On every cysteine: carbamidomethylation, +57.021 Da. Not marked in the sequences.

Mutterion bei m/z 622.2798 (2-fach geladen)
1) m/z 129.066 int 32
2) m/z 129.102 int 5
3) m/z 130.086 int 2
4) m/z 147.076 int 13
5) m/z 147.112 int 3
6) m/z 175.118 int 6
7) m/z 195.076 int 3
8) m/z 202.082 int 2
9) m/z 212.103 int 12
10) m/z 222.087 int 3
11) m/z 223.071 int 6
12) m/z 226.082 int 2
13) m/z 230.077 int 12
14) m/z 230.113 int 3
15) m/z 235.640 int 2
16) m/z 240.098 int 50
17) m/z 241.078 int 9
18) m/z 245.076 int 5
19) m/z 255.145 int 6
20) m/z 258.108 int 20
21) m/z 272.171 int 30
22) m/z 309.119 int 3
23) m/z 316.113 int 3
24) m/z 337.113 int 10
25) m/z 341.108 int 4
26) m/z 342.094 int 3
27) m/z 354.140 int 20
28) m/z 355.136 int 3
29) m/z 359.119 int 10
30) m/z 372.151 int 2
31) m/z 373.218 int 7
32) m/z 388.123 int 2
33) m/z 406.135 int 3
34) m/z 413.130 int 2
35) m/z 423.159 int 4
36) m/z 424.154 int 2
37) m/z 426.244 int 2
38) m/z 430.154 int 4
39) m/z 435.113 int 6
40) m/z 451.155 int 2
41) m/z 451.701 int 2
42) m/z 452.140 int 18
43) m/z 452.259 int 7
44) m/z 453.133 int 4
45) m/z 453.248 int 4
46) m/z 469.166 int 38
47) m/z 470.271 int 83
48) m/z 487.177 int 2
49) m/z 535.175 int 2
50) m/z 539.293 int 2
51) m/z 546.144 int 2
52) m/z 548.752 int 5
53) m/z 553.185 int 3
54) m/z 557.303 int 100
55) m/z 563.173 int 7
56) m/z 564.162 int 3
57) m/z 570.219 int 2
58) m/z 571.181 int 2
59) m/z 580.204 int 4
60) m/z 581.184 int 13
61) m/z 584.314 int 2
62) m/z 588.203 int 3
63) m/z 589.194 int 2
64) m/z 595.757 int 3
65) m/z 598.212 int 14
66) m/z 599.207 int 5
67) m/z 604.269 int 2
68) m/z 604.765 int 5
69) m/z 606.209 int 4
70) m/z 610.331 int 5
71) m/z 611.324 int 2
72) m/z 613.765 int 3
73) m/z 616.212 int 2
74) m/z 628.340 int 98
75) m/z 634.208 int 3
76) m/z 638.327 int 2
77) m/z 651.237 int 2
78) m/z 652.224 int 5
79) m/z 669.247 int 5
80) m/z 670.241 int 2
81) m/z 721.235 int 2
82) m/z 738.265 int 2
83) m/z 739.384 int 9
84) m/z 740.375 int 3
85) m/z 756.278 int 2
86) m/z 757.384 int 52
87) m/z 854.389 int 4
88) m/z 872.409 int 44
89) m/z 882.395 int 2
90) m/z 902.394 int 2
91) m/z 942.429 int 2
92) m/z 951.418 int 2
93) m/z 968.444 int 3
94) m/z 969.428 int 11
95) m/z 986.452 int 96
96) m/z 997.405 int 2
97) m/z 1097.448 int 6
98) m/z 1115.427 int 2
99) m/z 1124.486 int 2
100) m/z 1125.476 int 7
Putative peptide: EQNDEASPTPR [firm]
Elemental formula: C49H78N16O22
Theoretical neutral mass: 1242.5477 Da
Bonds covered: 9 of 10
Protein: Tubulointerstitial nephritis antigen-like (Tinagl1, Q9EQT5)
Position in protein: 298-308
Protein's organism: Rattus norvegicus
Neutral mass: 1242.545 Da
Stretches of unproven order: E1-Q2
Peak labels: 175.118 y1, 202.082 int. ND-CO, 230.077 int. ND, 230.113 a2, 240.098 b2-H2O, 241.078 b2-NH3, 245.076 int. DE, 255.145 y2-NH3, 258.108 b2, 272.171 y2, 316.113 int. DEA, 341.108 int. NDE-H2O, 354.140 b3-H2O, 359.119 int. NDE, 372.151 b3, 373.218 y3, 430.154 int. NDEA, 452.259 y4-H2O, 453.248 y4-NH3, 469.166 b4-H2O, 470.271 y4, 487.177 b4, 539.293 y5-H2O, 548.752 y10-H2O^2+, 557.303 y5, 598.212 b5-H2O, 610.331 y6-H2O, 613.765 precursor-NH3^2+, 628.340 y6, 669.247 b6-H2O, 756.278 b7-H2O, 757.384 y7, 872.409 y8, 968.444 y9-H2O, 969.428 y9-NH3, 986.452 y9

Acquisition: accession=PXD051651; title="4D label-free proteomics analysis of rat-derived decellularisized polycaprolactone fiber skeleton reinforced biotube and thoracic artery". The sample under study is from Rattus norvegicus. Conditions of this sample: material: decellularized polycaprolactone fiber reinforced biotube. The proteins were cleaved with trypsin. Instrument and fragmentation method: Orbitrap Fusion, HCD.